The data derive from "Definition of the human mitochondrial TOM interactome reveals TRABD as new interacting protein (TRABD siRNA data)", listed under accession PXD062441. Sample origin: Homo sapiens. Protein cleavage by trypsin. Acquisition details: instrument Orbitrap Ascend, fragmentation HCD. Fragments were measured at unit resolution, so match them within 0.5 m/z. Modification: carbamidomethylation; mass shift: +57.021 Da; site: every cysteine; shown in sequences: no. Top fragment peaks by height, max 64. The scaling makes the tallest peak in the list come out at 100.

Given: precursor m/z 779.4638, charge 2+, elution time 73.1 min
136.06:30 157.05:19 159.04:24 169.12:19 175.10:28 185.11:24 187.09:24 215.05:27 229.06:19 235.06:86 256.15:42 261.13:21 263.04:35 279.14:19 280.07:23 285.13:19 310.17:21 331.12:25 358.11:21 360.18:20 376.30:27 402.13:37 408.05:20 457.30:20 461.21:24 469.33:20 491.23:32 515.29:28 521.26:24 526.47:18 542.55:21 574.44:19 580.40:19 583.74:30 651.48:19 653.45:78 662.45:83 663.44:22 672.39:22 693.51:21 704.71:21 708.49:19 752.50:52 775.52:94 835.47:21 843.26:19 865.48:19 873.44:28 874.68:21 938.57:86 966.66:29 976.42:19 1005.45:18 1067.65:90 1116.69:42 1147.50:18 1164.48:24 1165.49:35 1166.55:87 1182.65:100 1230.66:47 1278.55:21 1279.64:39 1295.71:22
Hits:
* LTIYTTLVGLLNAR(+10), probability 99%
Matched intensity: 27% | Organism: Homo sapiens | Order not shown by the fragments: L1-T2, G9-N12
Matched peaks:
136.06 30 immonium Y
157.05 19 n/a
159.04 24 n/a
169.12 19 n/a
175.10 28 n/a
185.11 24 y1
187.09 24 a2
215.05 27 b2
229.06 19 n/a
235.06 86 n/a
256.15 42 y2
261.13 21 n/a
263.04 35 n/a
279.14 19 n/a
280.07 23 n/a
285.13 19 n/a
310.17 21 b3-H2O
331.12 25 n/a
358.11 21 n/a
360.18 20 n/a
376.30 27 n/a
402.13 37 n/a
408.05 20 n/a
457.30 20 n/a
461.21 24 n/a
469.33 20 n/a
491.23 32 b4
515.29 28 n/a
521.26 24 n/a
526.47 18 n/a
542.55 21 n/a
574.44 19 n/a
580.40 19 n/a
583.74 30 n/a
651.48 19 n/a
653.45 78 y6
662.45 83 n/a
663.44 22 n/a
672.39 22 y12++
693.51 21 b6
704.71 21 n/a
708.49 19 n/a
752.50 52 y7
775.52 94 n/a
835.47 21 n/a
843.26 19 n/a
865.48 19 y8
873.44 28 n/a
874.68 21 n/a
938.57 86 n/a
966.66 29 y9
976.42 19 n/a
1005.45 18 n/a
1067.65 90 y10
1116.69 42 n/a
1147.50 18 n/a
1164.48 24 n/a
1165.49 35 n/a
1166.55 87 n/a
1182.65 100 n/a
1230.66 47 y11
1278.55 21 n/a
1279.64 39 n/a
1295.71 22 n/a